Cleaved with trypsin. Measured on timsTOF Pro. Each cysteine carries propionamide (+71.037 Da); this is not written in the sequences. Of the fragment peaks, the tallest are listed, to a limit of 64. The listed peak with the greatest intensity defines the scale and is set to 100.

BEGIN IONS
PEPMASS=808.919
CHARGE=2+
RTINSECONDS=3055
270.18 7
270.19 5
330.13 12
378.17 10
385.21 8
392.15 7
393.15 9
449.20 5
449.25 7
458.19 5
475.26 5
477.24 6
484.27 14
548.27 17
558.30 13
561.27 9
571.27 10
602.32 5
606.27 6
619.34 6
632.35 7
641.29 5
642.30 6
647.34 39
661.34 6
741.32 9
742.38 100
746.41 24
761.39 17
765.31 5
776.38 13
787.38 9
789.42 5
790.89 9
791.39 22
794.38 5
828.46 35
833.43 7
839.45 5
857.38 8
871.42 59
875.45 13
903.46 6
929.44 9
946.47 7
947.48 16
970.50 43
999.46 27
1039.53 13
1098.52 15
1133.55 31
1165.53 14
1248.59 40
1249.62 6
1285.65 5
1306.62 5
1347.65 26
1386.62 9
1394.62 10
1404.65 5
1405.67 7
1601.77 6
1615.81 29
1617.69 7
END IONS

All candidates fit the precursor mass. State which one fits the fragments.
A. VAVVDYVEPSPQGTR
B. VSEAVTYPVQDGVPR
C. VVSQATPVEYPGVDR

The answer is A. Matching the b and y ions to the spectrum gives 12 for A, 1 for B and 0 for C.

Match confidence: confident
Fragment assignments: 270.18 -> b(3) | 378.17 -> int VDY | 385.21 -> int AVVD | 477.24 -> y(9)-NH3++ | 484.27 -> b(5) | 558.30 -> y(5) | 619.34 -> a(6) | 647.34 -> b(6) | 742.38 -> y(7) | 746.41 -> b(7) | 871.42 -> y(8) | 875.45 -> b(8) | 970.50 -> y(9) | 1133.55 -> y(10) | 1248.59 -> y(11) | 1347.65 -> y(12)
Probable second peptide in the scan: AEEAGIGDTPSLEDEAAGHVTQAR/3 at m/z 808.72, with 330.13 -> b(3) | 458.19 -> b(5) | 475.26 -> y(4) | 571.27 -> b(6) | 839.45 -> y(8) | 1039.53 -> y(10)